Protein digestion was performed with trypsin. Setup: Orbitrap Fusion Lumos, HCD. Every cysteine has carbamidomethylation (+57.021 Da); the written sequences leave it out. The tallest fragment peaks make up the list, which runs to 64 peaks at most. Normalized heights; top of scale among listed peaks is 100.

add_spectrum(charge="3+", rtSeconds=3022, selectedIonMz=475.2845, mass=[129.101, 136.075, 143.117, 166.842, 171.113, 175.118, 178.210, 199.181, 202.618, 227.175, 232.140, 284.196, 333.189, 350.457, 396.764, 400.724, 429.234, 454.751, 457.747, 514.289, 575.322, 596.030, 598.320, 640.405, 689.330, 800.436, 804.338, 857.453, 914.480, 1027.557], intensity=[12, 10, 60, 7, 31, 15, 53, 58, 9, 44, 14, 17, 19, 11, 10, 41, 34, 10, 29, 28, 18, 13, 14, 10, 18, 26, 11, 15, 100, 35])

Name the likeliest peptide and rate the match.
AVILIGGPQK[GG]GTR (99%)

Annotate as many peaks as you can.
{"y(1)": 175.118, "y(3)": 333.189, "y(4)": 575.322, "y(6)": 800.436, "y(6)(2+)": 400.724, "y(7)": 857.453, "y(7)(2+)": 429.234, "y(8)": 914.480, "y(8)(2+)": 457.747, "y(9)": 1027.557, "y(9)(2+)": 514.289, "b(2)": 171.113, "b(3)": 284.196, "a(2)": 143.117, "int IL-CO": 199.181, "int IL": 227.175}

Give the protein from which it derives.
Mannose-1-phosphate guanylyltransferase regulatory subunit alpha (GMPPA, Q96IJ6), residues 4 to 16.

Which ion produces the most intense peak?
The ion at m/z 914.480 is y(8), corresponding to the last 8 residues (GGPQKGTR), charge 1+.

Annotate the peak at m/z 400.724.
For m/z 400.724, the assignment is y(6)(2+): the last 6 residues (PQKGTR), charge 2+.